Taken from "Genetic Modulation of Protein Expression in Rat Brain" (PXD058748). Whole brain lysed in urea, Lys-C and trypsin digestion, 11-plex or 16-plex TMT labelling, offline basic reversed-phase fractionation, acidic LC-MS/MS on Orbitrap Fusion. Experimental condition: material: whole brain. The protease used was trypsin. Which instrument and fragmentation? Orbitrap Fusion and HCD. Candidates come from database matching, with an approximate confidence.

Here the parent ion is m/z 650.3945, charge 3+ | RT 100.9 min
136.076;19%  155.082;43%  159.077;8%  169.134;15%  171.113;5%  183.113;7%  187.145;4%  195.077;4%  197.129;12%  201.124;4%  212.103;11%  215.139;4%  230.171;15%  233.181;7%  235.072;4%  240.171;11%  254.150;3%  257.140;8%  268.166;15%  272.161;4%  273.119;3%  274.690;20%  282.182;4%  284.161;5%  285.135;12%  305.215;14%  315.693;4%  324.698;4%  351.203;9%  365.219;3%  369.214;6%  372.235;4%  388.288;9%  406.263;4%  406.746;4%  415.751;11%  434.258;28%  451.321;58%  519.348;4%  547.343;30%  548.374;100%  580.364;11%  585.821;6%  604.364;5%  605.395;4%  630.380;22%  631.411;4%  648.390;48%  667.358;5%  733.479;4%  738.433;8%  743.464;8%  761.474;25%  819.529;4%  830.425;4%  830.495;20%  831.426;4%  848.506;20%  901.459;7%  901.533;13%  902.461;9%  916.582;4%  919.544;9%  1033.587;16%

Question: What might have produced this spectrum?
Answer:
- [TMTpro]-ELTLSANPGITPK[TMTpro]	0.99

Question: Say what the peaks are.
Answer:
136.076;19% [?]  155.082;43% [int(PG)]  159.077;8% [int(SA)]  169.134;15% [?]  171.113;5% [int(GI)]  183.113;7% [int(LS-H2O)]  187.145;4% [int(LT-CO)]  195.077;4% [?]  197.129;12% [int(LT-H2O)]  201.124;4% [int(LS)]  212.103;11% [int(NP)]  215.139;4% [int(LT)]  230.171;15% [?]  233.181;7% [?]  235.072;4% [?]  240.171;11% [?]  254.150;3% [int(LSA-H2O)]  257.140;8% [?]  268.166;15% [int(PGI)]  272.161;4% [int(LSA)]  273.119;3% [int(SAN)]  274.690;20% [y2²⁺]  282.182;4% [?]  284.161;5% [?]  285.135;12% [?]  305.215;14% [cleaved tag]  315.693;4% [?]  324.698;4% [?]  351.203;9% [?]  365.219;3% [?]  369.214;6% [int(PGIT)]  372.235;4% [?]  388.288;9% [?]  406.263;4% [a1]  406.746;4% [?]  415.751;11% [?]  434.258;28% [b1]  451.321;58% [y1]  519.348;4% [a2]  547.343;30% [b2]  548.374;100% [y2]  580.364;11% [?]  585.821;6% [?]  604.364;5% [?]  605.395;4% [?]  630.380;22% [b3-H2O]  631.411;4% [y3-H2O]  648.390;48% [b3]  667.358;5% [?]  733.479;4% [a4]  738.433;8% [?]  743.464;8% [b4-H2O]  761.474;25% [b4]  819.529;4% [y5]  830.425;4% [?]  830.495;20% [b5-H2O]  831.426;4% [?]  848.506;20% [b5]  901.459;7% [?]  901.533;13% [b6-H2O]  902.461;9% [?]  916.582;4% [y6]  919.544;9% [b6]  1033.587;16% [b7]

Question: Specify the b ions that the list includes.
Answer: b1, b2, b3, b4, b5, b6 and b7.

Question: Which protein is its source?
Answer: Leucine-rich repeat-containing protein 73 (Lrrc73, Q587K4), residues 148 to 160.